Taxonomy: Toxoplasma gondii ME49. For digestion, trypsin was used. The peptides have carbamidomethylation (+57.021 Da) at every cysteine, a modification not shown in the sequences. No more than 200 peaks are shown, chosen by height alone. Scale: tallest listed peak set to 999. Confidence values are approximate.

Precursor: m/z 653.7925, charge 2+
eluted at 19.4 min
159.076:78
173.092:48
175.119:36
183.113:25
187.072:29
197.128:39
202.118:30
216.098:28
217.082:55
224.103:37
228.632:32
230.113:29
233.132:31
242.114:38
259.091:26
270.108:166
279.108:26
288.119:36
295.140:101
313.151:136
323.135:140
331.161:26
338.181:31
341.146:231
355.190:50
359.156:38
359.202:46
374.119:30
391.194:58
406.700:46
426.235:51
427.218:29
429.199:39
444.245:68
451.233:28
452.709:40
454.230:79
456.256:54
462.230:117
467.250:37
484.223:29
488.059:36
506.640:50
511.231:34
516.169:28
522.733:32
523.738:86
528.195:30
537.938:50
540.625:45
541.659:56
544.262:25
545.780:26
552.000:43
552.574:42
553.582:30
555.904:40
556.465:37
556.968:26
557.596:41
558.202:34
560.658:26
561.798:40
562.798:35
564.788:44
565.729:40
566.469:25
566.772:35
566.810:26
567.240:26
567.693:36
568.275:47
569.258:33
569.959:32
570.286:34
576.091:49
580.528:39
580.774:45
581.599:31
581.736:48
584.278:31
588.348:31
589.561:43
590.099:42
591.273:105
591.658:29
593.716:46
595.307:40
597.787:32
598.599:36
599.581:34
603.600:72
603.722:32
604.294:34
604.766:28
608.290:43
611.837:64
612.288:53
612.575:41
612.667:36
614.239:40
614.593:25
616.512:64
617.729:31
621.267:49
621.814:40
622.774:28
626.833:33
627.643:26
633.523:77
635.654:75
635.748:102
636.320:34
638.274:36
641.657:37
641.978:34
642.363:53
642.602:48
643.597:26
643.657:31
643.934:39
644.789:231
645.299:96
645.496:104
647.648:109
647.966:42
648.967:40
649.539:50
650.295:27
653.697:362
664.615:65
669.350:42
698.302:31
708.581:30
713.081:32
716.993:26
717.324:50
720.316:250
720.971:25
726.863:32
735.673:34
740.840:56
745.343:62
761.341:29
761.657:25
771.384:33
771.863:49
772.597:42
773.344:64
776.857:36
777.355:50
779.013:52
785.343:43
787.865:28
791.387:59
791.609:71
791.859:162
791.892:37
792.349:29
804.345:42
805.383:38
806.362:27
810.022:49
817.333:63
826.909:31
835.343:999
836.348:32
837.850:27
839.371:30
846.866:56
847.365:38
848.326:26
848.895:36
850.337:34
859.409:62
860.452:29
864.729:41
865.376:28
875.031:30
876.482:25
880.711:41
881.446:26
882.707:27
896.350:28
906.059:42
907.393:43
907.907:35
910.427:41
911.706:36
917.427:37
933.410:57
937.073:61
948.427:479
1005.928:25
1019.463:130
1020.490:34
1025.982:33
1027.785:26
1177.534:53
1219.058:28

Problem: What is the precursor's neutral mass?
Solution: 1305.570 Da, calculated as (m/z − 1.00728) × 2.

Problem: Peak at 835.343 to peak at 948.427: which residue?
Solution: Measured gap 113.084 versus residue mass 113.084: a match to leucine or isoleucine (L/I).

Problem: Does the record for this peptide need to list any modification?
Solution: No, none to report.

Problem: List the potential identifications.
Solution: EGTALDEEASER
ID confidence: very high
Next best: nothing close

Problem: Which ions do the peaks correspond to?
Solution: a(2) at 159.08; y(1) at 175.12; b(2) at 187.07; int(GTA) at 230.11; b(3)-H2O at 270.11; b(3) at 288.12; a(4) at 331.16; b(4)-H2O at 341.15; b(4) at 359.16; int(DEE) at 374.12; y(3) at 391.19; int(ALDE) at 429.20; b(5)-H2O at 454.23; y(4) at 462.23; b(6)-H2O at 569.26; y(5) at 591.27; precursor-H2O++ at 644.79; b(7)-H2O at 698.30; y(6) at 720.32; y(7)-H2O at 817.33; y(7) at 835.34; y(7) isotope at 836.35; y(8) at 948.43; y(9) at 1019.46; y(11) at 1177.53

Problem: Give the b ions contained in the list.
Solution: b2, b3 and b4.